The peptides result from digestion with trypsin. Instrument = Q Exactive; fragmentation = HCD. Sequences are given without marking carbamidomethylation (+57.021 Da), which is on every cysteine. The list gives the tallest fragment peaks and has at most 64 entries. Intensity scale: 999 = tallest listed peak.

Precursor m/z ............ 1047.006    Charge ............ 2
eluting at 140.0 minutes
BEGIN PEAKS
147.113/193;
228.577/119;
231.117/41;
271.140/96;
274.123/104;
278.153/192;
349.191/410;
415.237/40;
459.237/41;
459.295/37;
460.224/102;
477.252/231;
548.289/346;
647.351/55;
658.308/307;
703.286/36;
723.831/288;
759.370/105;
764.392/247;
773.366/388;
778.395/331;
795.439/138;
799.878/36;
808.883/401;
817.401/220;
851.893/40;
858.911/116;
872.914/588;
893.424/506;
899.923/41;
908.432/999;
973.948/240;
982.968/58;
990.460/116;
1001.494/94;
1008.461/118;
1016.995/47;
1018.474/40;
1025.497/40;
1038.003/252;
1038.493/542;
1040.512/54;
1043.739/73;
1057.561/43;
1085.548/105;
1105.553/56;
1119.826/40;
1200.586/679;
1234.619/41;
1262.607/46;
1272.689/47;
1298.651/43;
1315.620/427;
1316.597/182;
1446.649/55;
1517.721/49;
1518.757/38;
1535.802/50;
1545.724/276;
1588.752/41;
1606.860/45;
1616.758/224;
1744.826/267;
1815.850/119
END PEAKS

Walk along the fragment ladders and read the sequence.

Given a precursor m/z of 1047.006 and a charge of 2+, the neutral mass equals 2091.997 Da.

y-ion ladder, read starting at the C-terminus, from H2O plus a proton (19.018):
y1 147.113: +128.095 = K
y2 278.153: +131.040 = M
y3 349.191: +71.038 = A
y4 477.252: +128.061 = Q
y5 548.289: +71.037 = A
y6 647.351: +99.062 = V
y7 778.395: +131.044 = M
y8 893.424: +115.029 = D
y9 1008.461: +115.037 = D
y11 1234.619: +226.158 = a gap consistent with L/I + L/I
Remaining mass between the last y ion and MH+: 858.39 = a gap, left open

b series, reading in from the N-terminus, initial value a proton (1.007):
b2 274.123: +273.116 = a gap (could be C(+57.02) + L/I, or S + W, in either order)
b ion 703.286: +429.163 = a gap, left open
b ion 1085.548: +382.262 = a gap, left open
b ion 1200.586: +115.038 = D
b ion 1315.620: +115.034 = D
b ion 1446.649: +131.029 = M
b ion 1545.724: +99.075 = V
b ion 1616.758: +71.034 = A
b ion 1744.826: +128.068 = Q
b ion 1815.850: +71.024 = A
Gap between the last b ion and the whole peptide (MH+, less water): 259.14 = a gap (could be K + M, in either order)

Between the cleavages of b 703.286 and y 1234.619, by the precursor mass: 156.11 = R

So far the sequence reads [273.116][429.163]R[226.158]DDMVAQAMK, with masses in place of the unread parts.

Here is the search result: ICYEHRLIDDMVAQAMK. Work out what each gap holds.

273.116 = IC(cam) (calculated 273.115)
429.163 = YEH (calculated 429.165)
226.158 = LI (calculated 226.168)
Its calculated mass is 2091.990 Da, and the precursor gives 2091.997.

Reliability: 99%
Identified fragments:
ion	m/z
y(1)	147.113
y(2)	278.153
y(3)	349.191
y(4)	477.252
y(5)	548.289
y(6)	647.351
y(7)	778.395
y(8)	893.424
y(9)	1008.461
y(11)	1234.619
y(13)^2	764.392
y(16)^2	990.460
b(2)	274.123
b(5)	703.286
b(8)	1085.548
b(9)	1200.586
b(10)	1315.620
b(10)^2	658.308
b(11)	1446.649
b(11)^2	723.831
b(12)	1545.724
b(12)^2	773.366
b(13)	1616.758
b(13)^2	808.883
b(14)	1744.826
b(14)^2	872.914
b(15)	1815.850
b(15)^2	908.432
b(16)^2	973.948
y(4)-H2O	459.237
y(4)-NH3	460.224
b(13)-H2O^2	799.878
b(15)-NH3^2	899.923
a(8)	1057.561
a(12)	1517.721
p-H2O^2	1038.003
p-NH3^2	1038.493
internal MV	231.117
internal AQA	271.140